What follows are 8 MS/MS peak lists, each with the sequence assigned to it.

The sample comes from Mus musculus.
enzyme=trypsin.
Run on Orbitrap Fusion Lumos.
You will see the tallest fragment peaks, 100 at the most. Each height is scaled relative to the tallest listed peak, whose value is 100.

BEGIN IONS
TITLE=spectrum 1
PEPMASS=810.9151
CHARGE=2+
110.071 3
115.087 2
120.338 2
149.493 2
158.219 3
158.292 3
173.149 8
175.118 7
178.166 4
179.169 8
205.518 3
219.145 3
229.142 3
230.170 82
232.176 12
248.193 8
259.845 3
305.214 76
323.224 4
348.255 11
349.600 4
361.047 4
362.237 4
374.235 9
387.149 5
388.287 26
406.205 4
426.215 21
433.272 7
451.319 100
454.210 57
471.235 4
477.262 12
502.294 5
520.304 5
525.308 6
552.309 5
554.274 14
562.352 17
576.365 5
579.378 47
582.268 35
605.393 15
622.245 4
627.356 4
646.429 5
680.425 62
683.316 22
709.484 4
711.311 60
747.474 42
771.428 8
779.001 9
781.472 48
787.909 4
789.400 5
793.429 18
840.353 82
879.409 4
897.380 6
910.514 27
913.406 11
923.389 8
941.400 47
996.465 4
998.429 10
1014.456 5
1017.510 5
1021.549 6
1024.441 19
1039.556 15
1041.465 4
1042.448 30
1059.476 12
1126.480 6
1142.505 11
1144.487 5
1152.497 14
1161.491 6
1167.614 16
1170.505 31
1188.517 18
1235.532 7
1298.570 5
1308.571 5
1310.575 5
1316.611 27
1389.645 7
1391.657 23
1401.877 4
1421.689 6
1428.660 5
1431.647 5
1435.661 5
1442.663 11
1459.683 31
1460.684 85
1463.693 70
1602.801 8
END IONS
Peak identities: 451.32: y1 +K[+304.2071], 579.38: y2 +Q, 680.43: y3 +T, 781.47: y4 +T, 910.51: y5 +E, 1039.56: y6 +E, 1167.61: y7 +Q, 454.21: b1 +[+304.2071]-C[+45.9877], 582.27: b2 +Q, 711.31: b3 +E, 840.35: b4 +E, 941.40: b5 +T, 1042.45: b6 +T, 1170.51: b7 +Q, 562.35: y2-NH3, 1021.55: y6-H2O, 923.39: b5-H2O, 1024.44: b6-H2O, 1152.50: b7-H2O, 426.22: a1, 554.27: a2, 683.32: a3, 913.41: a5, 1014.46: a6, 1142.51: a7, 387.15: int(QEE), 305.21: intact tag
Shortlist:
1. [+304.2071]-C[+45.9877]QEETTQK[+304.2071] [highly likely]
Protein match: Disabled homolog 2-interacting protein (Dab2ip, Q3UHC7)

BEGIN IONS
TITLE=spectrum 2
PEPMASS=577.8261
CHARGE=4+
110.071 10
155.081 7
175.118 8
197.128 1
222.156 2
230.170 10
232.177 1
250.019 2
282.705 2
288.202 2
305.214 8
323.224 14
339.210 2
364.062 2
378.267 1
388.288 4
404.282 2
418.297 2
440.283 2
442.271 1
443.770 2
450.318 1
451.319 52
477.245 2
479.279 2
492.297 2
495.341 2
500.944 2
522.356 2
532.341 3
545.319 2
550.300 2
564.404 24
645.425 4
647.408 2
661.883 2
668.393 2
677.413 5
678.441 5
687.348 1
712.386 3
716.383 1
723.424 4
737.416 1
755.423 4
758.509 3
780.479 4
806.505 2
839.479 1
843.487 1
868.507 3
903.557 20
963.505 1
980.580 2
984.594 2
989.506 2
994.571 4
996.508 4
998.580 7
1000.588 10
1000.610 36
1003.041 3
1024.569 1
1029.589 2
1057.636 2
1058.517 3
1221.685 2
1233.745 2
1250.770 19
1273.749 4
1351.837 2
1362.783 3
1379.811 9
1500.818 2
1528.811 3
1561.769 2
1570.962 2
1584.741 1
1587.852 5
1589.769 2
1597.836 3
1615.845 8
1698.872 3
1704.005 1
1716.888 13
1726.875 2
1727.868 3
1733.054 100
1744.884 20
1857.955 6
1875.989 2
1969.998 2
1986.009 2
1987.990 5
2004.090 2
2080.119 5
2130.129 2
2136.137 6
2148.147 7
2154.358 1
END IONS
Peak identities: 451.32: y1 +K[+304.2071], 564.40: y2 +L, 282.71: y2²⁺, 780.48: y4 +SE, 1058.52: y6 +EC[+45.9877], 1250.77: b5, 1379.81: b6 +E, 1528.81: b7 +C[+45.9877], 1615.85: b8 +S, 1744.88: b9 +E, 1857.96: b10 +L, 495.34: b3-NH3²⁺, 1233.75: b5-NH3, 1362.78: b6-NH3, 1597.84: b8-H2O, 1726.88: b9-H2O, 1727.87: b9-NH3, 1500.82: a7, 1587.85: a8, 1716.89: a9, 305.21: intact tag
Shortlist:
1. [+304.2071]-RK[+304.2071]LEDEC[+45.9877]SELK[+304.2071] [highly likely]

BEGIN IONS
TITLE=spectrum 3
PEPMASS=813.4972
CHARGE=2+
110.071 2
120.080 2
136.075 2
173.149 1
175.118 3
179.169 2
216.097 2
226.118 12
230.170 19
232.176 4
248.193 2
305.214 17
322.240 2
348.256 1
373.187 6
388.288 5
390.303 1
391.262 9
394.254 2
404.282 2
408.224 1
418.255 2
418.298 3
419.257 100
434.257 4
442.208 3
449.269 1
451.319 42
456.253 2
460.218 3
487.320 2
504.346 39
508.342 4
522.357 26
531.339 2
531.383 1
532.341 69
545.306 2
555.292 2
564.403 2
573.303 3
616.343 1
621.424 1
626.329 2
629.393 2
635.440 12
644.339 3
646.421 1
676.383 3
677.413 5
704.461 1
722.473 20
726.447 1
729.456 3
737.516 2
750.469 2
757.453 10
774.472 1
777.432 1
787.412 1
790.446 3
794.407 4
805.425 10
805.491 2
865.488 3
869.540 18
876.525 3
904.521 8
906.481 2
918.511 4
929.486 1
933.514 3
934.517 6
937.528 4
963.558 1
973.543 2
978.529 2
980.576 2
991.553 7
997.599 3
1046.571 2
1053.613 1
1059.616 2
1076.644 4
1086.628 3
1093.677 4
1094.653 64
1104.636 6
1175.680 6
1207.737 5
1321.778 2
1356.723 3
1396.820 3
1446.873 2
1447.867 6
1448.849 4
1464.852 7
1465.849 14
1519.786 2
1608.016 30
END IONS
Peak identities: 451.32: y1 +K(+304.21), 522.36: y2 +A, 635.44: y3 +L, 722.47: y4 +S, 869.54: y5 +F, 997.60: y6 +Q, 1094.65: y7 +P, 1207.74: y8 +I, 419.26: b1 +(+304.21)-N, 532.34: b2 +I, 629.39: b3 +P, 757.45: b4 +Q, 904.52: b5 +F, 991.55: b6 +S, 1104.64: b7 +L, 1175.68: b8 +A, 704.46: y4-H2O, 980.58: y6-NH3, 1076.64: y7-H2O, 973.54: b6-H2O, 1086.63: b7-H2O, 391.26: a1, 504.35: a2, 729.46: a4, 876.53: a5, 963.56: a6, 226.12: int(PQ), 373.19: int(PQF), 460.22: int(PQFS), 573.30: int(PQFSL), 644.34: int(PQFSLA), 120.08: immonium F, 305.21: intact tag
Shortlist:
1. (+304.21)-NIPQFSLAK(+304.21) [almost certain]
Protein match: AFG1-like ATPase (Afg1l, Q3V384)
Residues whose order the peaks leave open: none

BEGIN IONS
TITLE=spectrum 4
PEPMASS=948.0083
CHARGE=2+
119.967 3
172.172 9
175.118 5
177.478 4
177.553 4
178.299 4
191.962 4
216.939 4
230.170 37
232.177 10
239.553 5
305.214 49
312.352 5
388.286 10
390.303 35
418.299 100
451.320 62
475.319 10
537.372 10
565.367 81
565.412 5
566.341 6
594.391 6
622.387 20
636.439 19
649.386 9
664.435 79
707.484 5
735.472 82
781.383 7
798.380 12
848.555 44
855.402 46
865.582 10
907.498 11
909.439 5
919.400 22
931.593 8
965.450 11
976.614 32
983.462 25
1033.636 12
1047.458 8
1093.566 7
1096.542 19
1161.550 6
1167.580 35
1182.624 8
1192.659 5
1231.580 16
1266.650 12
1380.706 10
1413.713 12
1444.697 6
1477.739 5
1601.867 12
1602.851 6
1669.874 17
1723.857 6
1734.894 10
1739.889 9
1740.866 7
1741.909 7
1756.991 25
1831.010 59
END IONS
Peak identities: 451.32: y1 +K[+304.2071], 566.34: y2 +D, 919.40: y5 +GC[+45.9877]M[+15.9949], 1047.46: y6 +Q, 1231.58: y8 +AL, 418.30: b1 +[+304.2071]-L, 565.37: b2 +F, 664.44: b3 +V, 735.47: b4 +A, 848.56: b5 +L, 976.61: b6 +Q, 1033.64: b7 +G, 1182.62: b8 +C[+45.9877], 1444.70: b10 +M[+15.9949]D, 649.39: y3-CH4SO, 798.38: y4-CH4SO, 855.40: y5-CH4SO, 983.46: y6-CH4SO, 1096.54: y7-CH4SO, 1167.58: y8-CH4SO, 1266.65: y9-CH4SO, 1413.71: y10-CH4SO, 390.30: a1, 537.37: a2, 636.44: a3, 305.21: intact tag
Shortlist:
1. [+304.2071]-LFVALQGC[+45.9877]M[+15.9949]DK[+304.2071] [highly likely]
Protein match: Very long-chain specific acyl-CoA dehydrogenase, mitochondrial (Acadvl, P50544)

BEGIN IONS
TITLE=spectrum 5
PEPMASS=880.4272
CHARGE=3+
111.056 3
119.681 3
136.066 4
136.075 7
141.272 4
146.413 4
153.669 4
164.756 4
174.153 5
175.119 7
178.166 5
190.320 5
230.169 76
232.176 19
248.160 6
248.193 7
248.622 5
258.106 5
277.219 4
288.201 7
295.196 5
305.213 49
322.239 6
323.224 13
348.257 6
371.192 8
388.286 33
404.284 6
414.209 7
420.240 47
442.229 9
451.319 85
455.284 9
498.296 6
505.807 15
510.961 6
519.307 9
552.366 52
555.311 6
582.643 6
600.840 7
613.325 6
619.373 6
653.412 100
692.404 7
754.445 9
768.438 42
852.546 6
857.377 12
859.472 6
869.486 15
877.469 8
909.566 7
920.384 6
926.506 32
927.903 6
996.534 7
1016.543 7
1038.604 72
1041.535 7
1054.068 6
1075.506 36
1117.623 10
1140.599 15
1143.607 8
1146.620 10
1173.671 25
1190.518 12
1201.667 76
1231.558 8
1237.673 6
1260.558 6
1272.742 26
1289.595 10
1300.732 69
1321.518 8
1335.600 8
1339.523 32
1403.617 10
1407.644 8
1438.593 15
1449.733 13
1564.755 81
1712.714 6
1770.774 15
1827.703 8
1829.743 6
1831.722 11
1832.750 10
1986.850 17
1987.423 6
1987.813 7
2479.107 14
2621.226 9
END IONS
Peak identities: 451.32: y1 +K[+304.2071], 552.37: y2 +T, 653.41: y3 +T, 768.44: y4 +D, 869.49: y5 +T, 926.51: y6 +G, 1075.51: y7 +C[+45.9877], 1339.52: y9 +C[+45.9877]D, 1438.59: y10 +V, 420.24: b1 +[+304.2071]-D, 852.55: b2 +K[+304.2071], 909.57: b3 +G, 455.28: b3²⁺, 1038.60: b4 +E, 1201.67: b5 +Y, 1300.73: b6 +V, 1449.73: b7 +C[+45.9877], 1564.76: b8 +D, 857.38: b9²⁺ +C[+45.9877], 1770.77: b10 +G, 1986.85: b12 +TD, 1321.52: y9-H2O, 927.90: b11-NH3²⁺, 1173.67: a5, 1272.74: a6, 619.37: int(K[+304.2071]GE), 136.08: immonium Y, 305.21: intact tag
Shortlist:
1. [+304.2071]-DK[+304.2071]GEYVC[+45.9877]DC[+45.9877]GTDTTK[+304.2071] [highly likely]
Protein match: Titin (Ttn, A2ASS6)

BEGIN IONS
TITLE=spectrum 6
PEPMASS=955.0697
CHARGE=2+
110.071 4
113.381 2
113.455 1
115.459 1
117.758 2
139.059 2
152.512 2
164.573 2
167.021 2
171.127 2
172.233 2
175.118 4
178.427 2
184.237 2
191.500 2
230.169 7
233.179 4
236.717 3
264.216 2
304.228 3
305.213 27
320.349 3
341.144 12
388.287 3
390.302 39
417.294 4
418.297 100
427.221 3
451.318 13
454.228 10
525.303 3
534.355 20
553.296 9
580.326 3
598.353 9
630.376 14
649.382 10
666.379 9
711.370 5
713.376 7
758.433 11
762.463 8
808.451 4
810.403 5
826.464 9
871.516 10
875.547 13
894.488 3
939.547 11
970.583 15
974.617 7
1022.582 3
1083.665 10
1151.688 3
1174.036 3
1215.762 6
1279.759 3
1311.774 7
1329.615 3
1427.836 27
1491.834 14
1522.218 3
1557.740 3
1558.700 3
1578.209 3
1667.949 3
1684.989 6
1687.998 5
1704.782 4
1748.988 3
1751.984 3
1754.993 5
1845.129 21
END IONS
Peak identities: 451.32: y1 +K(+304.21), 598.35: y2 +M(+15.99), 713.38: y3 +D, 826.46: y4 +L, 939.55: y5 +I, 1151.69: y7 +LV, 1279.76: y8 +Q, 1491.83: y10 +PD, 418.30: b1 +(+304.21)-I, 630.38: b3 +PD, 758.43: b4 +Q, 871.52: b5 +L, 970.58: b6 +V, 1083.67: b7 +I, 1311.77: b9 +LD, 534.36: y2-CH4SO, 649.38: y3-CH4SO, 762.46: y4-CH4SO, 808.45: y4-H2O, 875.55: y5-CH4SO, 974.62: y6-CH4SO, 1215.76: y8-CH4SO, 1427.84: y10-CH4SO, 390.30: a1, 341.14: int(PDQ), 454.23: int(PDQL), 553.30: int(PDQLV), 666.38: int(PDQLVI), 305.21: intact tag
Shortlist:
1. (+304.21)-IPDQLVILDM(+15.99)K(+304.21) [almost certain]
Protein match: Transmembrane emp24 domain-containing protein 10 (Tmed10, Q9D1D4)
Residues whose order the peaks leave open: P2-D3

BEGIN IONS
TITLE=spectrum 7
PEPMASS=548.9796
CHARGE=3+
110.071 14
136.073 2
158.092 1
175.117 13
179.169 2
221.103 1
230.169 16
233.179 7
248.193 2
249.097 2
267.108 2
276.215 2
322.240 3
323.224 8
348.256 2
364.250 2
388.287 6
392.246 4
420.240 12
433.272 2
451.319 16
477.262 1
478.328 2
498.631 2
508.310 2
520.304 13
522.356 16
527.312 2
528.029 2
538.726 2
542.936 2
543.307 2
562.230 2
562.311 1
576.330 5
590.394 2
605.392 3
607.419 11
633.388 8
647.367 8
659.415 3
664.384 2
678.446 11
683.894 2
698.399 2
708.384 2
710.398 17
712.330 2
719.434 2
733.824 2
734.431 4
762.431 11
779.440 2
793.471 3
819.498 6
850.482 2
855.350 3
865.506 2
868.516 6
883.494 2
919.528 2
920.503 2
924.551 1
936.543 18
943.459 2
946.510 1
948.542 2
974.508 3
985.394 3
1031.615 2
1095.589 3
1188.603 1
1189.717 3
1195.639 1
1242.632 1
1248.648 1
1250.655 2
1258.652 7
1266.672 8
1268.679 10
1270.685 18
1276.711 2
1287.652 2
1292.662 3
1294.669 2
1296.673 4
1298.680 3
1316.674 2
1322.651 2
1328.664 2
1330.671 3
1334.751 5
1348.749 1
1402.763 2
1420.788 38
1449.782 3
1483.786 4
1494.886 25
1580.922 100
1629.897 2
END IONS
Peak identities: 175.12: y1 +R, 607.42: y2 +K(+304.21), 883.49: y4 +M(+15.99)E, 392.25: b1 +(+304.21)-S, 520.30: b2 +Q, 633.39: b3 +L, 762.43: b4 +E, 158.09: y1-NH3, 590.39: y2-NH3, 719.43: y3-NH3, 819.50: y4-CH4SO, 948.54: y5-CH4SO, 974.51: b6-CH4SO, 364.25: a1, 605.39: a3, 734.43: a4, 543.31: precursor-NH3³⁺
Shortlist:
1. (+304.21)-SQLEM(+15.99)EK(+304.21)R [highly likely]
Protein match: Protein phosphatase 1 regulatory subunit 12A (Ppp1r12a, Q9DBR7)
Residues whose order the peaks leave open: M5-E6

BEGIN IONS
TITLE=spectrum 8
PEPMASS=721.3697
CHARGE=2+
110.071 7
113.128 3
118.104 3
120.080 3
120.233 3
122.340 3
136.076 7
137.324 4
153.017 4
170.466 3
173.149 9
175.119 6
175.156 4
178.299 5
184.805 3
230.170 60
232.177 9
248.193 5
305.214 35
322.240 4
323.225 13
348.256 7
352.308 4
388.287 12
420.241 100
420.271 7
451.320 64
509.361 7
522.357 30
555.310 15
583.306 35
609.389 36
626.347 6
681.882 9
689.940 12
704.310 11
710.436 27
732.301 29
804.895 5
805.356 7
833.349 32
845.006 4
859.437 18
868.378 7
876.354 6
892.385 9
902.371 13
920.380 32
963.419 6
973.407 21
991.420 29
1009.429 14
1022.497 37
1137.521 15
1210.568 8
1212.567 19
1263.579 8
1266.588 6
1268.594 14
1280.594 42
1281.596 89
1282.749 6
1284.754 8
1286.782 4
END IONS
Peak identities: 451.32: y1 +K[+304.2071], 522.36: y2 +A, 609.39: y3 +S, 710.44: y4 +T, 859.44: y5 +C[+45.9877], 1022.50: y6 +Y, 420.24: b1 +[+304.2071]-D, 583.31: b2 +Y, 732.30: b3 +C[+45.9877], 833.35: b4 +T, 920.38: b5 +S, 991.42: b6 +A, 902.37: b5-H2O, 973.41: b6-H2O, 555.31: a2, 704.31: a3, 805.36: a4, 892.39: a5, 963.42: a6, 136.08: immonium Y, 305.21: intact tag
Shortlist:
1. [+304.2071]-DYC[+45.9877]TSAK[+304.2071] [highly likely]
Protein match: COP9 signalosome complex subunit 1 (Gps1, Q99LD4)